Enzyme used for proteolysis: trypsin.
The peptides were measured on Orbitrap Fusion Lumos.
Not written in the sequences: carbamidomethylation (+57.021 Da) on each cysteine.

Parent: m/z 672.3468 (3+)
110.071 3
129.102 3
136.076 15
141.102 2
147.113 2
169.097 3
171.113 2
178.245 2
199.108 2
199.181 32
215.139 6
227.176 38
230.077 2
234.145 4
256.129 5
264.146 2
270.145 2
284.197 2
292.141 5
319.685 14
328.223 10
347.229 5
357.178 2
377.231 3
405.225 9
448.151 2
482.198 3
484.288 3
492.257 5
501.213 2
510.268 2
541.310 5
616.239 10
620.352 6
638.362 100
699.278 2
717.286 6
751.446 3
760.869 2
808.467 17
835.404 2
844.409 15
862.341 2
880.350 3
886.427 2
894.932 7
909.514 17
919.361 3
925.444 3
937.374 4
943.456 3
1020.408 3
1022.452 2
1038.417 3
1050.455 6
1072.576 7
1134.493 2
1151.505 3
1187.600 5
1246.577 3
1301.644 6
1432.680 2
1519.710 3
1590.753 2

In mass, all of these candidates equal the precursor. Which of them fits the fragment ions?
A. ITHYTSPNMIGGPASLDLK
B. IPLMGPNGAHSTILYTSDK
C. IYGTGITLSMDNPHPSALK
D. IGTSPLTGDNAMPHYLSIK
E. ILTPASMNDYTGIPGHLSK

The answer is E, ILTPASMNDYTGIPGHLSK.

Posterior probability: 99%
Fragment annotation: imm(H) at 110.071, y1-H2O at 129.102, imm(Y) at 136.076, int PA-CO at 141.102, y1 at 147.113, int PA at 169.097, int GI at 171.113, int TP at 199.108, a2 at 199.181, int LT at 215.139, b2 at 227.176, int ND at 230.077, y2 at 234.145, int PAS at 256.129, int TPA at 270.145, int PGH at 292.141, y6^2 at 319.685, b3 at 328.223, y3 at 347.229, int TPAS at 357.178, int IPGH at 405.225, int SMND at 448.151, y4 at 484.288, int PGHLS at 492.257, int PASMN at 501.213, y5 at 541.310, int PASMND at 616.239, y6-H2O at 620.352, y6 at 638.362, y7 at 751.446, y8 at 808.467, y16-H2O^2 at 835.404, y16^2 at 844.409, y17-NH3^2 at 886.427, y17^2 at 894.932, y9 at 909.514, b9-H2O at 925.444, b9 at 943.456, y10 at 1072.576, y11 at 1187.600, b12-H2O at 1246.577, y12 at 1301.644, y13 at 1432.680, y14 at 1519.710, y15 at 1590.753